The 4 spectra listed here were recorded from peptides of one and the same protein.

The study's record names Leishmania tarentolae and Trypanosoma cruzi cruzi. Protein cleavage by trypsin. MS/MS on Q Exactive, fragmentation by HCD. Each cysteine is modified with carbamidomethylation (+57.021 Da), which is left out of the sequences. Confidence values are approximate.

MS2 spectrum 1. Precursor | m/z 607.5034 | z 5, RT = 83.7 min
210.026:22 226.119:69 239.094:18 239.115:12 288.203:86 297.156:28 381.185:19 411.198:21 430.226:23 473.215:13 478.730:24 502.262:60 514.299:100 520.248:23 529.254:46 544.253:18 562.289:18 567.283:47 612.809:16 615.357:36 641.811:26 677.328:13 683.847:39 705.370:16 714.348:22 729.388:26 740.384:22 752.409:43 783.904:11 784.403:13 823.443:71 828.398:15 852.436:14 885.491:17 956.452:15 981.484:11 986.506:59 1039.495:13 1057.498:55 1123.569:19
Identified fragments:
mz,ion
288.203,y2 +LR
514.299,y4 +PE
752.409,y6 +HT
823.443,y7 +A
986.506,y8 +Y
1123.569,y9 +H
562.289,y9++
612.809,y10++ +T
683.847,y12++ +AA
740.384,y13++ +L
783.904,y14++ +S
430.226,b4
567.283,b5 +H
714.348,b6 +F
828.398,b7 +N
956.452,b8 +Q
478.730,b8++
1057.498,b9 +T
529.254,b9++
641.811,b11++ +PQ
677.328,b12++ +A
1039.495,b9-H2O
520.248,b9-H2O++
226.119,int PQ
239.115,int TH
297.156,int PQA
381.185,int AATH
411.198,int PQAN
473.215,int ATHY
784.403,y14++ M+1
Interpretation: RMAAHFNQTPQANSLAATHYAHTPELR
Posterior probability: 99%

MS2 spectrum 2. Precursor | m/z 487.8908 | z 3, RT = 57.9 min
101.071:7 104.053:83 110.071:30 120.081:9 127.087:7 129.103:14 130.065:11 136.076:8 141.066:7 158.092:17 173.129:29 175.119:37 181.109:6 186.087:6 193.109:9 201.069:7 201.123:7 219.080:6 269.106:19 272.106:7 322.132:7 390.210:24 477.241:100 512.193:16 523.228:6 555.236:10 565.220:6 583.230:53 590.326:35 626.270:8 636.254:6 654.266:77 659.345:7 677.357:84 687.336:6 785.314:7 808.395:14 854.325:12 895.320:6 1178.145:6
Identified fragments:
mz,ion
175.119,y1 +R
390.210,y3 +SQ
477.241,y4 +S
590.326,y5 +L
677.357,y6 +S
808.395,y7 +M
269.106,b2 +HM
512.193,b5 +ADG
583.230,b6 +A
654.266,b7 +A
785.314,b8 +M
158.092,y1-NH3
659.345,y6-H2O
322.132,b3-H2O
565.220,b6-H2O
636.254,b7-H2O
854.325,b9-H2O
555.236,a6
626.270,a7
173.129,int SL-CO
201.069,int MS-H2O
201.123,int SL
219.080,int MS
101.071,Imm-Q
104.053,Imm-M
110.071,Imm-H
Interpretation: HMADGAAMSLSSQR
Posterior probability: 99%

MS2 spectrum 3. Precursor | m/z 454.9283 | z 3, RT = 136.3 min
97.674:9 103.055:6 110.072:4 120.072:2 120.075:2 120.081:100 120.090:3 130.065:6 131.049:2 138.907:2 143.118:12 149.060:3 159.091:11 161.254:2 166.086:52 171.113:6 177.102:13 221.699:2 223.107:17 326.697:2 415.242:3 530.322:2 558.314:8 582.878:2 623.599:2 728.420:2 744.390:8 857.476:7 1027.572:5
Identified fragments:
mz,ion
166.086,y1 +F
223.107,y2 +G
171.113,b2 +AV
558.314,b5 +LHH
744.390,b6 +W
857.476,b7 +L
1027.572,b9 +LG
143.118,a2
530.322,a5
110.072,Imm-H
120.081,Imm-F
159.091,Imm-W
Interpretation: AVLHHWLLGLGF
Posterior probability: 99%

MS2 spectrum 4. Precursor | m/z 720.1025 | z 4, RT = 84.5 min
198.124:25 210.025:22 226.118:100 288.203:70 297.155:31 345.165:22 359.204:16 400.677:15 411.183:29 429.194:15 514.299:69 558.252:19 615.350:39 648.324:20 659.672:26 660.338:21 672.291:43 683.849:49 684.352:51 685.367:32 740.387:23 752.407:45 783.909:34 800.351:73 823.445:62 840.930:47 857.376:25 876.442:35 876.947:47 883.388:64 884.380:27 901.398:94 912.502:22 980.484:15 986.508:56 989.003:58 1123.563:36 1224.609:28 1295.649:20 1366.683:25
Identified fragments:
mz,ion
288.203,y2 +LR
514.299,y4 +PE
615.350,y5 +T
752.407,y6 +H
823.445,y7 +A
986.508,y8 +Y
1123.563,y9 +H
1224.609,y10 +T
1295.649,y11 +A
648.324,y11++
1366.683,y12 +A
683.849,y12++
740.387,y13++ +L
783.909,y14++ +S
840.930,y15++ +N
876.442,y16++ +A
989.003,y18++ +PQ
659.672,y18+++
411.183,b4
558.252,b5 +F
672.291,b6 +N
800.351,b7 +Q
400.677,b7++
901.398,b8 +T
980.484,y18-NH3++
883.388,b8-H2O
884.380,b8-NH3
198.124,int PQ-CO
226.118,int PQ
297.155,int PQA
684.352,y12++ M+1
876.947,y16++ M+1
Interpretation: MAAHFNQTPQANSLAATHYAHTPELR
Posterior probability: 99%

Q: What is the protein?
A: Uncharacterized protein (LtaPh_0805500, A0A640KEM1, Leishmania tarentolae).

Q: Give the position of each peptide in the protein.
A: RMAAHFNQTPQANSLAATHYAHTPELR (44-70), MAAHFNQTPQANSLAATHYAHTPELR (45-70), HMADGAAMSLSSQR (71-84), AVLHHWLLGLGF (265-276).

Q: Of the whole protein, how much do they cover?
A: 19% (53 of 276 residues).